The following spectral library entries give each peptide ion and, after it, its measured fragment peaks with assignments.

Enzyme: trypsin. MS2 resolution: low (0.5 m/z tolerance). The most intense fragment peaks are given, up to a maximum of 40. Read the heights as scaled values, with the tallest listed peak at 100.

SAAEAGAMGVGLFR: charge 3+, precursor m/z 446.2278
171.1 14
233.2 38
261.4 34
324.6 11
345.2 17 "b8²⁺"
360.7 13
374.3 17
389.2 19
390.5 13 "y7²⁺"
402.3 11
405.3 18
409.4 12
414.3 10
418.3 10 "y3-NH3"
423.3 56 "b10²⁺"
424.1 16
428.3 22
429.3 18
430.2 34 "b5"
431.6 13
434.4 16
435.3 14
436.6 13
437.3 28
438.1 13
487.3 13 "b6"
492.4 66 "y4"
518.4 31
546.4 21
555.3 14
558.3 14 "b7"
573.5 12
576.7 10
589.9 11 "y12²⁺"
631.5 100
632.7 14
648.5 13 "y6"
720.5 40
721.5 17
746.5 18 "b9"
How sure: confident, 99%

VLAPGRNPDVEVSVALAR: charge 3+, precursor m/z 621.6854
213.2 13 "b2"
284.2 9 "b3"
359.3 12 "y3"
430.3 26 "y4"
508.4 12
510.3 14 "b10²⁺"
515.6 10
527.6 43 "y15³⁺"
528.2 10
529.5 15 "y5"
545.2 10
551.3 53 "y16³⁺"
567.5 9
574.9 26 "b11²⁺"
577.7 12
591.1 9
600.0 19
605.3 10
608.1 9
610.1 12
611.0 15
612.1 9
612.9 27
613.7 33
616.4 30 "y6"
659.4 12
668.3 32 "b13²⁺"
708.6 21 "b7 or b14-H2O²⁺"
709.3 17
715.6 10 "y7"
718.6 12
752.9 12 "b15²⁺"
753.8 21
790.5 100 "y15²⁺"
791.3 97
810.2 12
826.3 91 "y16²⁺"
827.1 21
844.5 12 "y8"
845.7 13
How sure: confident, 99%